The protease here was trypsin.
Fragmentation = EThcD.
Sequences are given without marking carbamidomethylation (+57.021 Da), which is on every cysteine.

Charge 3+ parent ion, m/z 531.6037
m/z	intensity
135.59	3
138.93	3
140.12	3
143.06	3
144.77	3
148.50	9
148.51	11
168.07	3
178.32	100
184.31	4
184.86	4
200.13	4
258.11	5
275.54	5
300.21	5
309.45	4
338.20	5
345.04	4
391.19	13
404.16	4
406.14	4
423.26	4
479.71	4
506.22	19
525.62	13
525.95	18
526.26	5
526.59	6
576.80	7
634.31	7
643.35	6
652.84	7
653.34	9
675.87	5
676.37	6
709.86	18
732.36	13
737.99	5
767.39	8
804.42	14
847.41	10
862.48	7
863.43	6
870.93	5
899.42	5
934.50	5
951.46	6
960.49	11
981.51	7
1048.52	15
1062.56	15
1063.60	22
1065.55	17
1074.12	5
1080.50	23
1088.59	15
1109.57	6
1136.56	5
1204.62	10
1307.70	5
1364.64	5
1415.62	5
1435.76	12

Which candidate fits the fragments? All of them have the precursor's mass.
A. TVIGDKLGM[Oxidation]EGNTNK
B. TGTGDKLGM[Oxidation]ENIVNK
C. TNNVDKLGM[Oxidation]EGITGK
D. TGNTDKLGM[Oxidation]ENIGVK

Answer: D

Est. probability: 99%
Identified fragments:
863.43: y8
643.35: z6
847.41: z8
960.49: z9
1088.59: z10
652.84: z12++
709.86: z13++
391.19: c4
506.22: c5
634.31: c6
804.42: c8
951.46: c9
1080.50: c10
1364.64: c13
732.36: c14++
1204.62: z11+H
653.34: z12++ isotope